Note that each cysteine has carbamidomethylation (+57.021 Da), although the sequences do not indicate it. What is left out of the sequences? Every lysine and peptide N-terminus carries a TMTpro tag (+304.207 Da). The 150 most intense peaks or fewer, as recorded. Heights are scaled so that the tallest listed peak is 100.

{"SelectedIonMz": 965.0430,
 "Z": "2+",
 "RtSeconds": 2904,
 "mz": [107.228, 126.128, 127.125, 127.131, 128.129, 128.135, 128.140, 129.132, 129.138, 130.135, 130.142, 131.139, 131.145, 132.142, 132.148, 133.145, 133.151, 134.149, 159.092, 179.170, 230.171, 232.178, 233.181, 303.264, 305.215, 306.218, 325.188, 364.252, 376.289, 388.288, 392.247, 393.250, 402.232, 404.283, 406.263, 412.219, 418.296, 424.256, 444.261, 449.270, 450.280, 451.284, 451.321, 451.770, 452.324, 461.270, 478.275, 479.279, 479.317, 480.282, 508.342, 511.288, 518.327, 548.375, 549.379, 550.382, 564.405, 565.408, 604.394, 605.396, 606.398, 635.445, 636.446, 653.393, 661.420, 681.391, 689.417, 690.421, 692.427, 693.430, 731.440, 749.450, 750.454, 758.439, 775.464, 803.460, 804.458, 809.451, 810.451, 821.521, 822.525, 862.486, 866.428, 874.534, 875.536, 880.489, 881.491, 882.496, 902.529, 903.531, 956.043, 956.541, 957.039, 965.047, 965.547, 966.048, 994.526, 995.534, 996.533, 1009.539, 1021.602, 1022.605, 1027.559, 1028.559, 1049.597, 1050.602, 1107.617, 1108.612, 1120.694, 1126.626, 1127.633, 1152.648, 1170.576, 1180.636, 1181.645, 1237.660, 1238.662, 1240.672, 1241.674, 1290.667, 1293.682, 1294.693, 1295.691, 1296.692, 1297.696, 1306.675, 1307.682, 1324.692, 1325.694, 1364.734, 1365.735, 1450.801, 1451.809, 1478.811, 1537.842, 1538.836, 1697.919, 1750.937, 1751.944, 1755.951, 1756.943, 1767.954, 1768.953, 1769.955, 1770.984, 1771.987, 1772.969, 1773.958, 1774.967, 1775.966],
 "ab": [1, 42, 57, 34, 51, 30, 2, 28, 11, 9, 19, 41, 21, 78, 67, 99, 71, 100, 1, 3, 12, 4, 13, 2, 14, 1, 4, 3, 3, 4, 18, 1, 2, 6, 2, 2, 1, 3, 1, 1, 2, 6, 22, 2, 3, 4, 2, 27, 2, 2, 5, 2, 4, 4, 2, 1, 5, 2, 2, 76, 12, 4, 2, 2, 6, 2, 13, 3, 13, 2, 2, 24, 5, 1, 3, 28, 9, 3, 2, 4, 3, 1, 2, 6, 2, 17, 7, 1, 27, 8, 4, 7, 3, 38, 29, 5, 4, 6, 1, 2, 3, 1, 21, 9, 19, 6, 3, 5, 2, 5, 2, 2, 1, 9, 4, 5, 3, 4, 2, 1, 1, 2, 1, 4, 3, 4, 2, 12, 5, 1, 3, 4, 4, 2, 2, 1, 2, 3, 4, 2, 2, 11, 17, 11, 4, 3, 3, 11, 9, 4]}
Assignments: 451.321 = y1, 508.342 = y2, 605.396 = y3, 692.427 = y4, 749.450 = y5, 880.489 = y6, 1027.559 = y7, 1126.626 = y8, 1240.672 = y9, 1450.801 = y11, 1537.842 = y12, 392.247 = b1, 479.279 = b2, 689.417 = b4, 803.460 = b5, 902.529 = b6, 1049.597 = b7, 1180.636 = b8, 1237.660 = b9, 1324.692 = b10, 731.440 = y5-H2O, 862.486 = y6-H2O, 1009.539 = y7-H2O, 1108.612 = y8-H2O, 461.270 = b2-H2O, 1306.675 = b10-H2O, 364.252 = a1, 451.284 = a2, 661.420 = a4, 775.464 = a5, 874.534 = a6, 1021.602 = a7, 1152.648 = a8, 1296.692 = a10, 956.043 = prec-H2O(2+), 965.047 = prec(2+), 325.188 = internal-PLN, 412.219 = internal-SPLN, 424.256 = internal-PLNV, 305.215 = intact tag, 126.128 = reporter ion, 127.125 = reporter ion, 127.131 = reporter ion, 128.129 = reporter ion, 128.135 = reporter ion, 128.140 = reporter ion, 129.132 = reporter ion, 129.138 = reporter ion, 130.135 = reporter ion, 130.142 = reporter ion, 131.139 = reporter ion, 131.145 = reporter ion, 132.142 = reporter ion, 132.148 = reporter ion, 133.145 = reporter ion, 133.151 = reporter ion, 134.149 = reporter ion, 306.218 = intact tag M+1, 393.250 = b1 M+1, 452.324 = y1 M+1, 480.282 = b2 M+1, 606.398 = y3 M+1, 690.421 = b4 M+1, 693.430 = y4 M+1, 750.454 = y5 M+1, 804.458 = b5 M+1, 875.536 = a6 M+1, 881.491 = y6 M+1, 882.496 = y6 M+2, 903.531 = b6 M+1, 956.541 = prec-H2O(2+) M+1, 957.039 = prec-H2O(2+) M+2, 965.547 = prec(2+) M+1, 966.048 = prec(2+) M+2, 1022.605 = a7 M+1, 1028.559 = y7 M+1, 1050.602 = b7 M+1, 1127.633 = y8 M+1, 1181.645 = b8 M+1, 1238.662 = b9 M+1, 1241.674 = y9 M+1, 1297.696 = a10 M+1, 1307.682 = b10-H2O M+1, 1325.694 = b10 M+1, 1451.809 = y11 M+1, 1538.836 = y12 M+1
Candidates:
- SSPLNVFMGSPGK (confidence 99%)
Chemical formula: C74[13C]14H143N17[15N]4O24S | Calculated monoisotopic mass: 1928.0687 Da | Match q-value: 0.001 | Precursor neutral mass: 1928.071 Da | Termini: one end was not made by the enzyme

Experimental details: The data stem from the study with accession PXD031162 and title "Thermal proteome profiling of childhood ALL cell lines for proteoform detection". The biological source of the sample is Homo sapiens. Experimental condition: material: cells; health: childhood B cell precursor acute lymphoblastic leukemia; extract: soluble protein after heat treatment; fraction: 57. Digest: trypsin. Data were collected with HCD fragmentation on Q Exactive HF.